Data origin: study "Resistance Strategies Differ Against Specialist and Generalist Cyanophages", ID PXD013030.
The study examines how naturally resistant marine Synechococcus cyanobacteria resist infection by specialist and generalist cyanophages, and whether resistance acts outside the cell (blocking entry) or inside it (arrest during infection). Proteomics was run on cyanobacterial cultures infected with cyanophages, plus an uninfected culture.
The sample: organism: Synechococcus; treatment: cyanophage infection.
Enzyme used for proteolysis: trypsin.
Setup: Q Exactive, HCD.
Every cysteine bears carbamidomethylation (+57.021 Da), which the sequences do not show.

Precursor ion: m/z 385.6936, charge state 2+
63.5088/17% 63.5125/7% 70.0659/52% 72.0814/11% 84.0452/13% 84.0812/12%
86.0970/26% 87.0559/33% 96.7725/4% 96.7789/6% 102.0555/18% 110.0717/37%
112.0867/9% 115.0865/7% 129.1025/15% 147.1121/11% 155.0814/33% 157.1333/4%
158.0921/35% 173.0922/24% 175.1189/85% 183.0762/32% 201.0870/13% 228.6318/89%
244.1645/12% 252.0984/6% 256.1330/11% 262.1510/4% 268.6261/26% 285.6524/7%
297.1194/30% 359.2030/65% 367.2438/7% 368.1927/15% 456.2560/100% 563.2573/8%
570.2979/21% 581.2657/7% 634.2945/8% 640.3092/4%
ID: EANPPSR (confidence 95%)
PTMs: none | Elemental formula: C31H51N11O12 | Monoisotopic mass: 769.3719 Da | Error: +1.0 ppm | Matched intensity: 68% | Backbone bonds with an ion: 5 of 6 | Observed mass: 769.373 Da | Residues the ladder does not order: E1-A2
Peak assignments:
63.5088/17%[unknown] 63.5125/7%[unknown] 70.0659/52%[imm. P] 72.0814/11%[unknown] 84.0452/13%[imm. E-H2O] 84.0812/12%[unknown]
86.0970/26%[unknown] 87.0559/33%[imm. N] 96.7725/4%[unknown] 96.7789/6%[unknown] 102.0555/18%[a1] 110.0717/37%[unknown]
112.0867/9%[imm. R-NH3] 115.0865/7%[unknown] 129.1025/15%[unknown] 147.1121/11%[unknown] 155.0814/33%[unknown] 157.1333/4%[unknown]
158.0921/35%[y1-NH3] 173.0922/24%[a2] 175.1189/85%[y1] 183.0762/32%[b2-H2O] 201.0870/13%[b2] 228.6318/89%[y4++]
244.1645/12%[unknown] 252.0984/6%[unknown] 256.1330/11%[unknown] 262.1510/4%[y2] 268.6261/26%[unknown] 285.6524/7%[y5++]
297.1194/30%[b3-H2O] 359.2030/65%[y3] 367.2438/7%[unknown] 368.1927/15%[unknown] 456.2560/100%[y4] 563.2573/8%[unknown]
570.2979/21%[y5] 581.2657/7%[unknown] 634.2945/8%[unknown] 640.3092/4%[unknown]